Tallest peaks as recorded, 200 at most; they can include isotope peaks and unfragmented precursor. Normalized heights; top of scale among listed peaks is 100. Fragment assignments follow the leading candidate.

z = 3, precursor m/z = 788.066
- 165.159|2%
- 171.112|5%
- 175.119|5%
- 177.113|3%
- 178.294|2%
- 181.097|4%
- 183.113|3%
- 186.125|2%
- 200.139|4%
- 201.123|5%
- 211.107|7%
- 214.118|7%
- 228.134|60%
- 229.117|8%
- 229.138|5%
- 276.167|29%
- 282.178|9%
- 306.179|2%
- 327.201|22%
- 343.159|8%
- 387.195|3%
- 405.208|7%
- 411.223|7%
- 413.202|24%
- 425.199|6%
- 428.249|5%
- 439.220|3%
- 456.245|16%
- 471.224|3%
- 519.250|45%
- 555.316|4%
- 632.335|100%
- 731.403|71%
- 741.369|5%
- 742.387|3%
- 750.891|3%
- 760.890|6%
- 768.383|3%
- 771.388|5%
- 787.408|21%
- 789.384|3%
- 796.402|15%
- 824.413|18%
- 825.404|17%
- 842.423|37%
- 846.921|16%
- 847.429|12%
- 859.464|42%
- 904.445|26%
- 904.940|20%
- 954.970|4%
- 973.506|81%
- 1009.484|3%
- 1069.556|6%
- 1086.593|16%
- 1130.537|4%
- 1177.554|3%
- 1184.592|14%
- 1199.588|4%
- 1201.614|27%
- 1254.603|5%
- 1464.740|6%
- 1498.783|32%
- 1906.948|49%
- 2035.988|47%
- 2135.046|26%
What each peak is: 175.119: y1+, 183.113: internal-TV-H2O, 186.125: internal-NV-CO, 200.139: a2+, 201.123: internal-TV, 211.107: b2-NH3+, 214.118: internal-NV, 228.134: b2+, 229.117: internal-VE, 229.138: b2+ isotope, 276.167: y2+, 327.201: b3+, 343.159: internal-NVE, 387.195: y3-H2O+, 405.208: y3+, 428.249: a4+, 439.220: b4-NH3+, 456.245: b4+, 519.250: y4+, 555.316: b5+, 632.335: y5+, 731.403: y6+, 760.890: y13++, 771.388: b7+, 796.402: y14++, 824.413: b8-H2O+, 825.404: b8-NH3+, 842.423: b8+, 846.921: y15++, 847.429: y15++ isotope, 859.464: y7+, 904.445: y16++, 904.940: y16++ isotope, 973.506: y8+, 1009.484: y18-H2O++, 1069.556: y9-NH3+, 1086.593: y9+, 1906.948: y17+, 2035.988: y18+, 2135.046: y19+
Candidate: LNVEVDTAPTVDLNQVLNETR with a sodium ion in place of a proton (+21.982 Da) (unlocalised), probability 0.90
Neutral mass: 2361.176 Da

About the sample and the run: In terms of species, the sample is from Homo sapiens. enzyme=trypsin. Instrument used: Q Exactive.